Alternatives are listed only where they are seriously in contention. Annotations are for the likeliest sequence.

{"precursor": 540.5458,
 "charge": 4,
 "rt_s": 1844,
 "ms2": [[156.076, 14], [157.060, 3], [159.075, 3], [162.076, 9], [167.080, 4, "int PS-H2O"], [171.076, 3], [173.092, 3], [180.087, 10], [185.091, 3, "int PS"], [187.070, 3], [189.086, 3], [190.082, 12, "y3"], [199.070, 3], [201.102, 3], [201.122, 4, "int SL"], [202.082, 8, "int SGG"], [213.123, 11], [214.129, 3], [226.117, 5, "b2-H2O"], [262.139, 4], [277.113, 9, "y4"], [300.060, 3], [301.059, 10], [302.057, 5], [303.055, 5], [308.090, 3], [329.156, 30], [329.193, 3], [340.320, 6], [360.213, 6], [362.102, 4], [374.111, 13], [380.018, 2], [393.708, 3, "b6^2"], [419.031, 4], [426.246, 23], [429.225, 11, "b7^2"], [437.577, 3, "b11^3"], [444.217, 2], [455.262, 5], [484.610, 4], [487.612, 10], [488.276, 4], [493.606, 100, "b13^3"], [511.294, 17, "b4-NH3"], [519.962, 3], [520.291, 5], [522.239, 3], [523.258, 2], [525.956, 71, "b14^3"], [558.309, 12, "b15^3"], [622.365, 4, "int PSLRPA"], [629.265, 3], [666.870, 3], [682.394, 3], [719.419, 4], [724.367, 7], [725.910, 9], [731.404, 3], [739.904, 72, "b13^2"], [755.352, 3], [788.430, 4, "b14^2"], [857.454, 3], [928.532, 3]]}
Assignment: DKKREEAPSLRPAPPPISGGG
Posterior probability: 0.90
PTMs: none
Calculated monoisotopic mass: 2158.1495 Da
Intensity explained: 56%
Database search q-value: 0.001
Taxon: Homo sapiens
Residues whose order the peaks leave open: D1-E6, P8-R11, P12-A13, P16-I17

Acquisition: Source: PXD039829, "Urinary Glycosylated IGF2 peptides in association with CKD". The sample comes from Homo sapiens. Proteolytic digestion was not part of the sample preparation.